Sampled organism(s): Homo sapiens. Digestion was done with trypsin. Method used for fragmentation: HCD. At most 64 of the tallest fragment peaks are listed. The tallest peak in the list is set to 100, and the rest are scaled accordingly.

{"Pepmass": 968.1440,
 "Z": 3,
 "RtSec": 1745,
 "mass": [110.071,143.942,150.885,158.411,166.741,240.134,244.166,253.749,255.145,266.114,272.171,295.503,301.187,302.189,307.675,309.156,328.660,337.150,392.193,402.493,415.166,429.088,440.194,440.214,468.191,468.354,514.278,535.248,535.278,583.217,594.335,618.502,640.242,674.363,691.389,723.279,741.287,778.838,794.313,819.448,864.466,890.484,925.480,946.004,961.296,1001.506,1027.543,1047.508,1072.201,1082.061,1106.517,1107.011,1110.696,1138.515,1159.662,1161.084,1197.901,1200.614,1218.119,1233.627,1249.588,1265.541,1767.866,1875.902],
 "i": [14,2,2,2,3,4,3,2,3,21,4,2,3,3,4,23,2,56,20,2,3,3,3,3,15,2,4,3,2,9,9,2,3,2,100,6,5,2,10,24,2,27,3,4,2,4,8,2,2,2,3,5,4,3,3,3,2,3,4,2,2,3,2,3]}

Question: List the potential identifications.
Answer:
#1 [Gln->pyro-Glu]-QGPAMDGTAAEPRPGAGSLQHAQPPPQPR (prob. 99%)

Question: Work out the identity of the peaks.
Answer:
110.071  imm H
255.145  y2-NH3
266.114  b3
272.171  y2
309.156  a4
337.150  b4
415.166  internal PAMD
440.194  a5
468.191  b5
514.278  y9²⁺
583.217  b6
594.335  y5
640.242  b7
674.363  y6-NH3
691.389  y6
723.279  b8-H2O
741.287  b8
794.313  b9-H2O
819.448  y7
890.484  y8
946.004  y18²⁺
1027.543  y9
1106.517  b23²⁺
1107.011  b23²⁺ isotope
1218.119  y24²⁺

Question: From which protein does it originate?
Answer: 3-phosphoinositide-dependent protein kinase 1 (PDPK1, O15530), residues 47 to 75 (shared; other genes: 1).

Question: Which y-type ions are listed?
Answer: y2, y5, y6, y7, y8, y9, y18 and y24.

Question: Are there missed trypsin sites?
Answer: No missed cleavages.